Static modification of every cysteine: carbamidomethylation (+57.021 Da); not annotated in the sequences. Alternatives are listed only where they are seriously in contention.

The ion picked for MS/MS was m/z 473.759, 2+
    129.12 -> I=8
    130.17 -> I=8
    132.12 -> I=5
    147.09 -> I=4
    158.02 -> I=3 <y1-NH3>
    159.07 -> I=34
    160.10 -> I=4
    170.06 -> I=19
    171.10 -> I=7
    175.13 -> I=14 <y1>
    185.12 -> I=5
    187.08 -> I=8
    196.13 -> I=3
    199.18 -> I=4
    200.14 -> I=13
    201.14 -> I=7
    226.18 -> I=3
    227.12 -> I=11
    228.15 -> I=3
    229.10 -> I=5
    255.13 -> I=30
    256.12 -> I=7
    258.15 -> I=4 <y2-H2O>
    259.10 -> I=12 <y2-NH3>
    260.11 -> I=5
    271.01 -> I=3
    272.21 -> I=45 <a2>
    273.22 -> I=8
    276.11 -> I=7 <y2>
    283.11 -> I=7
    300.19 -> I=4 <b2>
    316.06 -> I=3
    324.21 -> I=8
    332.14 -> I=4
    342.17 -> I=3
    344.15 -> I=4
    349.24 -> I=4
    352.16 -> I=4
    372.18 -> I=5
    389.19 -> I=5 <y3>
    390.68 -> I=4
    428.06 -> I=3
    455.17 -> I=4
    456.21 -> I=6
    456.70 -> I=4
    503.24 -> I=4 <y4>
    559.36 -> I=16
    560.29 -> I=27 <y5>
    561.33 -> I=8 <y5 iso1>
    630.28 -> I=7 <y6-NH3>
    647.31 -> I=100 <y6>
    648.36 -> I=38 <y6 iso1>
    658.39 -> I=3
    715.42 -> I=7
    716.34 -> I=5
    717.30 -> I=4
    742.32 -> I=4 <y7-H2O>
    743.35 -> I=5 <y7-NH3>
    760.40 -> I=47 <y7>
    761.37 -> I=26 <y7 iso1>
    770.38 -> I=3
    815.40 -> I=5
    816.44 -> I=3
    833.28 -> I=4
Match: WLSGNLTR
Reliability: confident, 99%
Mods: none; Molecular formula: C42H67N13O12; Matched intensity: 53%; Cleavages seen: 7 of 7; Protein match: Alcohol dehydrogenase, zinc-binding (Tery_0561, Q118R5); Position in protein: 90-97; Taxon: Trichodesmium erythraeum; Precursor neutral mass: 945.503 Da; Order not shown by the fragments: none

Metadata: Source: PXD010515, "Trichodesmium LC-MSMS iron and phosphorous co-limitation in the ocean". Origin (species): Trichodesmium erythraeum IMS101. Conditions of this sample: strain: IMS101. Proteolysis: trypsin. MS/MS acquired on Orbitrap Fusion. Fragment tolerance: 0.5 m/z.